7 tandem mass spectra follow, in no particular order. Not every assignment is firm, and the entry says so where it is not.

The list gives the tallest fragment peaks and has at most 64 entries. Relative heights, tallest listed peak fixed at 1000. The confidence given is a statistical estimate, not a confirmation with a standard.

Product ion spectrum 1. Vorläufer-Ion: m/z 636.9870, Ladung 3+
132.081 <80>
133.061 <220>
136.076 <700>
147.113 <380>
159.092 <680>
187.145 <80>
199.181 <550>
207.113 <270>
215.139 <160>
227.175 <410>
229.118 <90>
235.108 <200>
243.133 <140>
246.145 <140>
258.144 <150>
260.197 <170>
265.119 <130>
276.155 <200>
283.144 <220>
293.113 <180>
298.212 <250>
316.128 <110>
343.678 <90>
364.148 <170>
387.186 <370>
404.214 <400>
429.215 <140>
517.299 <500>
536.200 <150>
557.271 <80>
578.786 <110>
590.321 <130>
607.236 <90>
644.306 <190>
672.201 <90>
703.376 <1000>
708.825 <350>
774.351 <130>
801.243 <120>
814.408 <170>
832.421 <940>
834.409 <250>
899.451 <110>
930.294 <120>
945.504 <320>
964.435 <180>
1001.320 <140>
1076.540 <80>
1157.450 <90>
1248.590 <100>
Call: LLAYEAGDMLEWIQEK
Estimated confidence: confident
Close rivals: -
Mods: none | Organism: Mus musculus
Fragment ions:
imm. Y 136.08
y1+ 147.11
imm. W 159.09
a2+ 199.18
int(AY-CO) 207.11
int(LE-CO) 215.14
b2+ 227.18
int(AY) 235.11
int(LE) 243.13
y2-H2O+ 258.14
int(YE-CO) 265.12
y2+ 276.16
int(YE) 293.11
b3+ 298.21
int(EW) 316.13
y5-NH3++ 343.68
int(AYE) 364.15
y3-NH3+ 387.19
y3+ 404.21
int(LEW) 429.22
y4+ 517.30
int(EWIQ) 557.27
b5+ 590.32
y5+ 703.38
y6-H2O+ 814.41
y6+ 832.42
y7+ 945.50
b9+ 964.44
y8+ 1076.54
y10+ 1248.59

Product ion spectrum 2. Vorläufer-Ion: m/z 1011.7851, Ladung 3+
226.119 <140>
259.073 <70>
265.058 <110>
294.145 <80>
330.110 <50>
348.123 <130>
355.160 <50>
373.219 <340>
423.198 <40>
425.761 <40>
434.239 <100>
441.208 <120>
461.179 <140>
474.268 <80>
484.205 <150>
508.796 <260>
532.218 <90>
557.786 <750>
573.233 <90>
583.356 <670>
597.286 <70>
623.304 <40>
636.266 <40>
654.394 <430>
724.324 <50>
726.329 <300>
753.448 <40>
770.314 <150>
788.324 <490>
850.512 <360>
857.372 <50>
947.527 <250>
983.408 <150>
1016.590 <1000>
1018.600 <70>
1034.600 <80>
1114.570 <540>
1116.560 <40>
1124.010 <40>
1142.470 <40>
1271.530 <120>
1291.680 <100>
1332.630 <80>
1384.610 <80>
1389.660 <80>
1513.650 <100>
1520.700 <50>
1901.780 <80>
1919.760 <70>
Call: EM(+15.99)APQSQPQEELEMGSMPS(+79.97)PVAPLPTR
Estimated confidence: confident
Close rivals: -
Mods: oxidation on M2 and phosphorylation on S19 | Organism: Mus musculus
Fragment ions:
int(PQ) 226.12
b2-H2O+ 259.07
int(PS(+79.97)) 265.06
b3-H2O+ 330.11
b3+ 348.12
int(PQE) 355.16
y3+ 373.22
y8++ 425.76
int(PQSQ) 441.21
int(PS(+79.97)PV) 461.18
int(PQEE) 484.21
y10-H3PO4++ 508.80
int(PS(+79.97)PVA) 532.22
y10++ 557.79
b5+ 573.23
y5+ 583.36
int(PQEEL) 597.29
y11++ 623.30
y6+ 654.39
b7-CH4SO+ 724.32
int(PQEELE) 726.33
b7-H2O+ 770.31
b7+ 788.32
y8+ 850.51
y10-H3PO4+ 1016.59
y10+ 1114.57
b10+ 1142.47
b11+ 1271.53
y13-H3PO4+ 1291.68
y12+ 1332.63
b12+ 1384.61
y13+ 1389.66
b13+ 1513.65
y14+ 1520.70
b17-H2O+ 1901.78
b17+ 1919.76

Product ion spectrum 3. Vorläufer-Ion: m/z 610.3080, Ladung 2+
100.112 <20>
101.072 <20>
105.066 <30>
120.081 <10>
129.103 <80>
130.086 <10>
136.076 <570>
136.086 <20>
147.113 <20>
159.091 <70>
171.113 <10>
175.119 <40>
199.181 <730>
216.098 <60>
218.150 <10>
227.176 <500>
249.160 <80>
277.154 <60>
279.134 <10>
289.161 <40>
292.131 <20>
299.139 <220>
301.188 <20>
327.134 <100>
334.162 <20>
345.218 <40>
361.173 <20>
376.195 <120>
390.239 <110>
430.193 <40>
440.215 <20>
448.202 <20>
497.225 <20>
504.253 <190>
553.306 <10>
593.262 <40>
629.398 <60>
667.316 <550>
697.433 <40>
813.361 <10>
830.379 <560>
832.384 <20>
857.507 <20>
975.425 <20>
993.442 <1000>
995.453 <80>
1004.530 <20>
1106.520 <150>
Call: ILYYYQSGGR
Estimated confidence: confident
Close rivals: -
Mods: none
Fragment ions:
imm. Q 101.07
imm. Y 136.08
y1+ 175.12
a2+ 199.18
int(QS) 216.10
b2+ 227.18
int(LY-CO) 249.16
int(LY) 277.15
y3+ 289.16
int(YQ) 292.13
int(YY-CO) 299.14
int(YY) 327.13
y6++ 334.16
y4+ 376.20
b3+ 390.24
int(LYY) 440.22
y8++ 497.23
y5+ 504.25
b4+ 553.31
y6+ 667.32
y7+ 830.38
y8-H2O+ 975.43
y8+ 993.44
y9+ 1106.52

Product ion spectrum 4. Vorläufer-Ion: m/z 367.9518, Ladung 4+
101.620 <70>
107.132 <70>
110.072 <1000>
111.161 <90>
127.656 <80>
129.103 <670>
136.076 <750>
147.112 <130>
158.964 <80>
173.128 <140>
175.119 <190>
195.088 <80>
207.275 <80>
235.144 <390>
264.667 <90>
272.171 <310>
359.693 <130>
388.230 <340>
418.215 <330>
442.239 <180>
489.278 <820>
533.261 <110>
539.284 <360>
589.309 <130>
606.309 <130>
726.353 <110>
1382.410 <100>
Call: KYVGHSAHVTNVR picked at isotope +1
Estimated confidence: probable
Close rivals: -
Mods: none | Organism: Mus musculus
Fragment ions:
imm. H 110.07
imm. Y 136.08
y1+ 175.12
int(GH) 195.09
y3+ 388.23
y8++ 442.24
y4+ 489.28
y10++ 539.28
b7-NH3+ 726.35

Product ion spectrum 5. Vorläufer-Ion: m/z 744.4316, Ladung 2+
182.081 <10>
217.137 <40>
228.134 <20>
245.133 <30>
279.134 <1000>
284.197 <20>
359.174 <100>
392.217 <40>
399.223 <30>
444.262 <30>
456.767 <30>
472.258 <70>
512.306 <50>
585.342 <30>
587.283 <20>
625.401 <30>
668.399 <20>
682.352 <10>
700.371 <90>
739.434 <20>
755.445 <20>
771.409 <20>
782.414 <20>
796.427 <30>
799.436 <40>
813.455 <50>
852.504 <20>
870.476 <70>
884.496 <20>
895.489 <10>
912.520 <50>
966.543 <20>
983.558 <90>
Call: FLKNVLADLSHTK picked at isotope +2
Estimated confidence: confident
Close rivals: -
Mods: none | Organism: Mus musculus
Fragment ions:
y4+ 472.26
y5+ 585.34
y6+ 700.37
y7+ 771.41
y8+ 884.50
y9-NH3+ 966.54
y9+ 983.56

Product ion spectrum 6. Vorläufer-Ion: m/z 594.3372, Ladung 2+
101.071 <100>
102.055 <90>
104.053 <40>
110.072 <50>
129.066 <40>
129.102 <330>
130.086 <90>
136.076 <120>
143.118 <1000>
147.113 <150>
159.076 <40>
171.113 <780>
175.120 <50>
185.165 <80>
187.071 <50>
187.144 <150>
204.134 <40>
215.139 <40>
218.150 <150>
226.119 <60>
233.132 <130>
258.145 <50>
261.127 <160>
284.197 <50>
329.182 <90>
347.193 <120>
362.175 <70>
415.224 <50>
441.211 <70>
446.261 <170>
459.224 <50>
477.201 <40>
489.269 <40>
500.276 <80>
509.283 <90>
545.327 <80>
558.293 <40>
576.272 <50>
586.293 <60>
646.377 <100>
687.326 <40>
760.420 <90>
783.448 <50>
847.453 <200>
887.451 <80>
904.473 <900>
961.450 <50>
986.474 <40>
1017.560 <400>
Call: AVIGSNTVVEAK
Estimated confidence: confident
Close rivals: -
Mods: none
Fragment ions:
imm. E 102.06
y1-H2O+ 129.10
y1-NH3+ 130.09
a2+ 143.12
y1+ 147.11
b2+ 171.11
y2+ 218.15
int(IGS) 258.15
b3+ 284.20
y3-H2O+ 329.18
y3+ 347.19
y8-H2O++ 415.22
y4+ 446.26
y10-H2O++ 500.28
y10++ 509.28
y5+ 545.33
y6+ 646.38
y7+ 760.42
y8+ 847.45
y9-NH3+ 887.45
y9+ 904.47
y10+ 1017.56

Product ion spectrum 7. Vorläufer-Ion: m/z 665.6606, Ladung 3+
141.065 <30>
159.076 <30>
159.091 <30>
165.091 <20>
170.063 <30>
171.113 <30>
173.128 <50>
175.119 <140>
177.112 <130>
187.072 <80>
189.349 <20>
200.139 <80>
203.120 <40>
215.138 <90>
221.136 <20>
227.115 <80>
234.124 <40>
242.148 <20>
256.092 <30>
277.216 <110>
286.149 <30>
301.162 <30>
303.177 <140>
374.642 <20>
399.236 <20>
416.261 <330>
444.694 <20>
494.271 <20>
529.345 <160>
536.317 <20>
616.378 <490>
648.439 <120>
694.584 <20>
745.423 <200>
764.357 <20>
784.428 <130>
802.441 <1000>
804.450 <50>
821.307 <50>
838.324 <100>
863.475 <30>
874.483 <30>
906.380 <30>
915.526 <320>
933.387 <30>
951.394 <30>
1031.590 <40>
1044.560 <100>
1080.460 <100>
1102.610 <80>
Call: AVASRFLEDIEMSEEIR
Estimated confidence: possible
Close rivals: -
Fragment ions:
b2+ 171.11
y1+ 175.12
b3+ 242.15
y3-H2O+ 399.24
b7+ 745.42
y6+ 764.36
b8+ 874.48
b10+ 1102.61

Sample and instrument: The biological material was derived from Mus musculus. Protein cleavage by trypsin. Which instrument? Q Exactive.